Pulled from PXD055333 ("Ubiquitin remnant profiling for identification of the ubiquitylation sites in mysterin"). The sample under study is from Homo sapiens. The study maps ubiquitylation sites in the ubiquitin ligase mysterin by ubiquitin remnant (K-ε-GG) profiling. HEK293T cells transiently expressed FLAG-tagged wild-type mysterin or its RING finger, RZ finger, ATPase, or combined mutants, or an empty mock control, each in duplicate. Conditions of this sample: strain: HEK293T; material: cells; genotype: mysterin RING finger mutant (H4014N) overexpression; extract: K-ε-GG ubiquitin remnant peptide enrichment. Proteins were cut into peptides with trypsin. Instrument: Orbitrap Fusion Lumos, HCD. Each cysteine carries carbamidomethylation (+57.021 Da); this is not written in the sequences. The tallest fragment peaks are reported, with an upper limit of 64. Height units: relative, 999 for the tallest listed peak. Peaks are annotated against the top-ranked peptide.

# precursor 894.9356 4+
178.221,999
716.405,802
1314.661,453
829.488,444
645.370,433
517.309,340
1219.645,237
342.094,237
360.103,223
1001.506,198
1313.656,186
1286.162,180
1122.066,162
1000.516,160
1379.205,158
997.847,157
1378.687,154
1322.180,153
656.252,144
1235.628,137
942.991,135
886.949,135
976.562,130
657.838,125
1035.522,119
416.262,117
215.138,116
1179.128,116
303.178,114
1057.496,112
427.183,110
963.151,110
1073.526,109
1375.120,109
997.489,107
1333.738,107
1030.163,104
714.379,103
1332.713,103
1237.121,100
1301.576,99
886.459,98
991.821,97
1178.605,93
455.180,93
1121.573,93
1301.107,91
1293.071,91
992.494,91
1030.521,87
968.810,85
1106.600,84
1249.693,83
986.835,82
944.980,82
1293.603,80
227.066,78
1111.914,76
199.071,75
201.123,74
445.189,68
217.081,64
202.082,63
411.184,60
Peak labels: 716.41 is y(6), 829.49 is y(7), 645.37 is y(5), 517.31 is y(4), 1219.65 is y(10), 342.09 is b(3)-H2O, 360.10 is b(3), 1286.16 is y(21)++, 1122.07 is y(18)++ isotope, 1000.52 is y(17)++, 1378.69 is y(23)++, 656.25 is b(6)-H2O, 1235.63 is y(20)++, 942.99 is y(16)++, 976.56 is y(8), 1035.52 is y(26)+++, 416.26 is y(3), 215.14 is int. TL, 303.18 is y(2), 997.49 is y(25)+++, 1332.71 is y(11), 886.46 is y(15)++, 455.18 is b(4)-H2O, 1121.57 is y(18)++, 1301.11 is b(22)++, 227.07 is b(2)-H2O, 201.12 is int. LS, 217.08 is a(2), 202.08 is int. NS
Call: EDDLNSFNATDLK(+114.04)DLSSHQLNEFLAQTLQR
Probability correct: 99%
Calculated mass: 3575.7128 Da
Cleavages seen: 19 of 29
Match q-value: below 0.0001
Protein match: Leukotriene A-4 hydrolase (LTA4H, P09960)
Organism: Homo sapiens
Precursor neutral mass: 3575.713 Da
Order taken from the database: E1-D3, S6-F7, N8-A9, D11-L12, S16-Q19, N21-E22, Q29-R30